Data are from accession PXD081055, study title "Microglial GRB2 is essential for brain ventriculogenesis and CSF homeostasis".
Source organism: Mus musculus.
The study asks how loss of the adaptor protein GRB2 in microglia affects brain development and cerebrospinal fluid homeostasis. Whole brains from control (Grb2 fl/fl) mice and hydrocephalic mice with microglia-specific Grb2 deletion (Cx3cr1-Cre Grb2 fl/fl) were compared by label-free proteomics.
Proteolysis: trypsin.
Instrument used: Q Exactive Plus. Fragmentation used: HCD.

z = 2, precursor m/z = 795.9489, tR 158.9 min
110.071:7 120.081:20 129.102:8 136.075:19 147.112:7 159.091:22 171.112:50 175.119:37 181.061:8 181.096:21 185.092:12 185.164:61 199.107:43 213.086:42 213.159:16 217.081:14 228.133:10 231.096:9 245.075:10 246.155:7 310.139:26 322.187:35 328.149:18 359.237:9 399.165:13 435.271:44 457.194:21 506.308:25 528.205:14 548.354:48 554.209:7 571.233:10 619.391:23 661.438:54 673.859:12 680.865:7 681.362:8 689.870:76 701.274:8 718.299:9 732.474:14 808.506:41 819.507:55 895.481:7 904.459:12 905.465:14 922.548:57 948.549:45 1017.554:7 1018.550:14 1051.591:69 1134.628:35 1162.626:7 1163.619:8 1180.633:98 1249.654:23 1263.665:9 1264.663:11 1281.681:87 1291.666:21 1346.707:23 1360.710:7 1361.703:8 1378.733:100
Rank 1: VLPTEENFLLLFR
Assignment confidence: 0.99
Modifications: none
Chemical formula: C76H119N17O20
Share of listed intensity explained: 69%
Bond coverage: 11 of 12
From protein: Calbindin (Calb1, P12658)
Location: 81-93
Observed mass: 1589.883 Da
Stretches of unproven order: V1-L2
Peak identities:
y11	1378.73
y9	1180.63
y10	1281.68
y11(2+)	689.87
y8	1051.59
a2	185.16
y7	922.55
y5	661.44
internal PT-CO	171.11
y4	548.35
y3	435.27
internal PT	199.11
internal TE-H2O	213.09
y6	808.51
y1	175.12
y2	322.19
internal PTE-H2O	310.14
internal PT-H2O	181.10
internal PTEE	457.19
Imm-F	120.08
internal PTE	328.15
b2	213.16
y10-NH3	1264.66
internal PTEEN	571.23
internal PTEENF	718.30
internal TE	231.10
y10-H2O	1263.67
y11-NH3	1361.70
y9-H2O isotope	1163.62
y11-NH3(2+)	681.36
y9-H2O	1162.63
y11-H2O(2+)	680.87
y11-H2O	1360.71